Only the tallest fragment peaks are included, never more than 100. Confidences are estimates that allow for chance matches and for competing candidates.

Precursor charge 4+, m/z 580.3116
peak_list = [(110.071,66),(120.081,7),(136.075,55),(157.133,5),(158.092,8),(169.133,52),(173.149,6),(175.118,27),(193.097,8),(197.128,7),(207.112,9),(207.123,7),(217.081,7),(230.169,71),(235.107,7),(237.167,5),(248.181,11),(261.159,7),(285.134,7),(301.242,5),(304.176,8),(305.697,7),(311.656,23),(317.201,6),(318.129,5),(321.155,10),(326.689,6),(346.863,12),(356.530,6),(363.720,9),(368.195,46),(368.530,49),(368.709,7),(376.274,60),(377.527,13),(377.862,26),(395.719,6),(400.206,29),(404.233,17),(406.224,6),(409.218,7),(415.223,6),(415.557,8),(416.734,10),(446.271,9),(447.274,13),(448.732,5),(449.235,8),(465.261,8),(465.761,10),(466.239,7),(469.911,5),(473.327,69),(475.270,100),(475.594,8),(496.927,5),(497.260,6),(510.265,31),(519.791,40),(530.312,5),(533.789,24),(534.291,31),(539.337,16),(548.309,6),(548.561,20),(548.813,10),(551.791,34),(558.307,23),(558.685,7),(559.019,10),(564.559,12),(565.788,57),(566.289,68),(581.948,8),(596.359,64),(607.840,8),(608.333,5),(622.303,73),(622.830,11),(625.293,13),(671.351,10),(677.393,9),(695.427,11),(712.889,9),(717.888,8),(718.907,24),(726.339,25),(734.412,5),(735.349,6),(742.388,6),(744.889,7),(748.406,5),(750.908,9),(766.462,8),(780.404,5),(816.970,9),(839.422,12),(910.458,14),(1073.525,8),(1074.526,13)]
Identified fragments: [(136.075, "imm(Y)"), (230.169, "cleaved tag"), (317.201, "b1"), (376.274, "y1"), (404.233, "b2"), (447.274, "a3"), (475.270, "b3"), (539.337, "y2"), (558.307, "b4-CH4SO"), (596.359, "y3"), (622.303, "b4"), (677.393, "y8 2+"), (695.427, "y4"), (718.907, "y9-CH4SO 2+"), (735.349, "internal M[+15.9949]K[+229.1629]DD"), (742.388, "y9-NH3 2+"), (750.908, "y9 2+"), (766.462, "y5")]
Interpretation: [+229.1629]-SSAM[+15.9949]PVM[+15.9949]K[+229.1629]DDAVGYK[+229.1629] (99%)
Elemental formula: C92[13C]12H171N20[15N]3O31S2
Matched intensity: 32%
Bond coverage: 11 of 14
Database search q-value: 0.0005
Organism: Mus musculus
Measured neutral mass: 2317.217 Da

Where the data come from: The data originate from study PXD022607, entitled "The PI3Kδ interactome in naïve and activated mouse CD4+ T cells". Source species: Mus musculus. The digest was prepared with trypsin. These are HCD spectra acquired on Q Exactive Plus.